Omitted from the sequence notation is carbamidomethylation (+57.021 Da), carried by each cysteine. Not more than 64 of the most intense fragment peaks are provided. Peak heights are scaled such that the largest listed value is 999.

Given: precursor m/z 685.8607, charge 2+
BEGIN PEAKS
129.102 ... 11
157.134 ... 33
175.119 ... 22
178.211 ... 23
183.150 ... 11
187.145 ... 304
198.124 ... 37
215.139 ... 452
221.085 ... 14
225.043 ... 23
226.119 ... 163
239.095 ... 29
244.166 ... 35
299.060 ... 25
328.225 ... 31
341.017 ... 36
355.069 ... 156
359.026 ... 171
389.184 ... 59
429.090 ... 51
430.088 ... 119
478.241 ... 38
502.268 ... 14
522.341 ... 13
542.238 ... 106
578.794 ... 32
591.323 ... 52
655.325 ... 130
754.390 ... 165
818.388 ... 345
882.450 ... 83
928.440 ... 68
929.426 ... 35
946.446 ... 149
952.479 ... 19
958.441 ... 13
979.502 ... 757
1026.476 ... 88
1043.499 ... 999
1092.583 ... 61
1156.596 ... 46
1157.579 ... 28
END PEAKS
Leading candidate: TLLPQYLGM[Oxidation]YR
Posterior probability: 99%
Molecular formula: C63H99N15O17S | Monoisotopic mass: 1369.7064 Da | Intensity explained: 82% | Cleavages seen: 7 of 10 | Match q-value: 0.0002 | Order not fixed by the main ion series: T1-L2, G8-Y10
Peak labels:
BEGIN PEAKS
129.102 ... 11 [?]
157.134 ... 33 [?]
175.119 ... 22 [y1]
178.211 ... 23 [?]
183.150 ... 11 [?]
187.145 ... 304 [a2]
198.124 ... 37 [internal PQ-CO]
215.139 ... 452 [b2]
221.085 ... 14 [?]
225.043 ... 23 [?]
226.119 ... 163 [internal PQ]
239.095 ... 29 [?]
244.166 ... 35 [?]
299.060 ... 25 [?]
328.225 ... 31 [b3]
341.017 ... 36 [?]
355.069 ... 156 [?]
359.026 ... 171 [?]
389.184 ... 59 [internal PQY]
429.090 ... 51 [?]
430.088 ... 119 [?]
478.241 ... 38 [y4-CH4SO]
502.268 ... 14 [internal LPQY]
522.341 ... 13 [?]
542.238 ... 106 [y4]
578.794 ... 32 [y9 2+]
591.323 ... 52 [y5-CH4SO]
655.325 ... 130 [y5]
754.390 ... 165 [y6-CH4SO]
818.388 ... 345 [y6]
882.450 ... 83 [y7-CH4SO]
928.440 ... 68 [?]
929.426 ... 35 [y7-NH3]
946.446 ... 149 [y7]
952.479 ... 19 [?]
958.441 ... 13 [?]
979.502 ... 757 [y8-CH4SO]
1026.476 ... 88 [y8-NH3]
1043.499 ... 999 [y8]
1092.583 ... 61 [y9-CH4SO]
1156.596 ... 46 [?]
1157.579 ... 28 [?]
END PEAKS

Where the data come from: Organisms in this study: Spodoptera frugiperda and Trichoplusia ni. Sample conditions: strain: High Five; material: cells; extract: tryptic peptides, high pH reversed-phase prefractionated; method: MaxQuant Andromeda peak list, HCD FTMS. Protease: trypsin. Note that fragments of known charge are reported as if singly charged.